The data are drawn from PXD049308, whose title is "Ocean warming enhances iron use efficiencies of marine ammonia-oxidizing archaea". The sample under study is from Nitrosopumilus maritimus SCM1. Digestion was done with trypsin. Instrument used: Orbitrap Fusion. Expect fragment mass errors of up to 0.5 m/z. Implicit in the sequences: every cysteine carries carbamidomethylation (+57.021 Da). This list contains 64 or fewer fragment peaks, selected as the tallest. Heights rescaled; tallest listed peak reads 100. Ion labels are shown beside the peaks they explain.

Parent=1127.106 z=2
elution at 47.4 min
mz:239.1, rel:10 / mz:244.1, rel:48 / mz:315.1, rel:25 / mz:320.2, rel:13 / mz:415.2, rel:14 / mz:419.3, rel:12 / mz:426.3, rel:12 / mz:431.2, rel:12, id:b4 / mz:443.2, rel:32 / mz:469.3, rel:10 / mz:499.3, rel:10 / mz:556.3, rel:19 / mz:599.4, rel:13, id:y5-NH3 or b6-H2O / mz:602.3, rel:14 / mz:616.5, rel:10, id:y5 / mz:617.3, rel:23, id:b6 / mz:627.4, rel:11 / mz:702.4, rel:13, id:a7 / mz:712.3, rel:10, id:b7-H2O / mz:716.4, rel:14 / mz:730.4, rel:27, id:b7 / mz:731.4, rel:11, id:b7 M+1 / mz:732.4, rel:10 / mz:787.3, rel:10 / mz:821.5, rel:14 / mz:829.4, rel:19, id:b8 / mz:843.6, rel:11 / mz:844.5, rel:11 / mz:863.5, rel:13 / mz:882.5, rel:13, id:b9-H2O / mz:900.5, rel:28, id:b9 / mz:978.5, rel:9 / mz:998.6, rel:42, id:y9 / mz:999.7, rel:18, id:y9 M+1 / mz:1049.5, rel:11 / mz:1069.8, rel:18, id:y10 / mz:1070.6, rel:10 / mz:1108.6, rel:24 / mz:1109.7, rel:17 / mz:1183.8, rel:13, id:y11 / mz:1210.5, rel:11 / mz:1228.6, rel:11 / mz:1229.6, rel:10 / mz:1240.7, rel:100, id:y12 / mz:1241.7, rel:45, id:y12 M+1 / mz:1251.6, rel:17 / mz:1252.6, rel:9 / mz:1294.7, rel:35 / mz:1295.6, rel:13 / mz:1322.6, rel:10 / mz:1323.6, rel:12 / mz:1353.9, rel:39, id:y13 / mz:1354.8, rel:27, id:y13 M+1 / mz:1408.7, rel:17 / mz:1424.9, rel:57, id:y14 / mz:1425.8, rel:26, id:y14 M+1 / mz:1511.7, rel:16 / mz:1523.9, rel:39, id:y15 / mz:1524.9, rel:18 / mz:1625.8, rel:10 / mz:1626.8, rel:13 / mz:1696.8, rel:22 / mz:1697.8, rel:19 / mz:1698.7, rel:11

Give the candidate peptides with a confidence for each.
1) SDIDEGIVAIGNAPTALQEVIK (near certain)

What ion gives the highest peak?
The ion y12 gives the peak at m/z 1240.7; it corresponds to the last 12 residues (GNAPTALQEVIK), charge 1+.

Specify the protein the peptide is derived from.
Precorrin-8X methylmutase CbiC/CobH (Nmar_0080, A9A119), residues 125 to 146.